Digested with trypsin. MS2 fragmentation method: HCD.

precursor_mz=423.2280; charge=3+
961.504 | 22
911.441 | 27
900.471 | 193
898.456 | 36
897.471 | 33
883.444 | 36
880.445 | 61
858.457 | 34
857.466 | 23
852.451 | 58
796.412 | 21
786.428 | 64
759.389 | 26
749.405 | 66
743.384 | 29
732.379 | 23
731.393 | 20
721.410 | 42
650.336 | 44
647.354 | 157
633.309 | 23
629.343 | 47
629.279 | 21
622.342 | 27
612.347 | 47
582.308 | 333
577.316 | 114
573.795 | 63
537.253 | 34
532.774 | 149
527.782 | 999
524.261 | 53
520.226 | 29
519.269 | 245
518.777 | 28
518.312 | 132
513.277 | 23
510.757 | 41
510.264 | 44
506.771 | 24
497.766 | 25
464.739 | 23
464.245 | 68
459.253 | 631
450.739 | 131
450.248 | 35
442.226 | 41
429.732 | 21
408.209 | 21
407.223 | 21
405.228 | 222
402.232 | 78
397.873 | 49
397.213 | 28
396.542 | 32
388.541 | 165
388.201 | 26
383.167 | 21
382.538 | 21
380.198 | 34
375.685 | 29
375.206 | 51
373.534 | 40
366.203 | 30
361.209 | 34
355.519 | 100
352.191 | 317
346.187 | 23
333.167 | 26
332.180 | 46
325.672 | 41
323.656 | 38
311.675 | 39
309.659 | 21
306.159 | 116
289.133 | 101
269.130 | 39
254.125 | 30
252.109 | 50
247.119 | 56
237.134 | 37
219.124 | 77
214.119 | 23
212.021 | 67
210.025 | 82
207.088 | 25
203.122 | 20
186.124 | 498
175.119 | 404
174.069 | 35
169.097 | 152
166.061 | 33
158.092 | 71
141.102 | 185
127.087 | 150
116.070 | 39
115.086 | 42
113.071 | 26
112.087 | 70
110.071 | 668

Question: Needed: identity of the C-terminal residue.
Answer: Arginine, R.

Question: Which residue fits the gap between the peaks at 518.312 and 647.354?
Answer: The observed gap, 129.042, agrees with the residue mass of glutamate (E), 129.043.

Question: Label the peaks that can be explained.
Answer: 175.12 [y1], 306.16 [y2], 405.23 [y3], 518.31 [y4], 647.35 [y5], 402.23 [y6(2+)], 459.25 [y7(2+)], 527.78 [y8(2+)], 352.19 [y8(3+)], 577.32 [y9(2+)], 214.12 [b2], 375.69 [b6(2+)], 158.09 [y1-17], 289.13 [y2-17], 388.20 [y3-17], 629.34 [y5-18], 786.43 [y6-17], 900.47 [y7-17], 450.25 [y7-18(2+)], 450.74 [y7-17(2+)], 518.78 [y8-18(2+)], 519.27 [y8-17(2+)], 333.17 [b3-18], 186.12 [a2], 237.13 [int VH], 252.11 [int HN], 408.21 [int HNR], 513.28 [int NREI], 537.25 [int HNRE], 110.07 [immonium H], 112.09 [immonium R-17]

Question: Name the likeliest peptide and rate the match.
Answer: NVHNREIVMR
Match confidence: very high
Lower-ranked matches: none found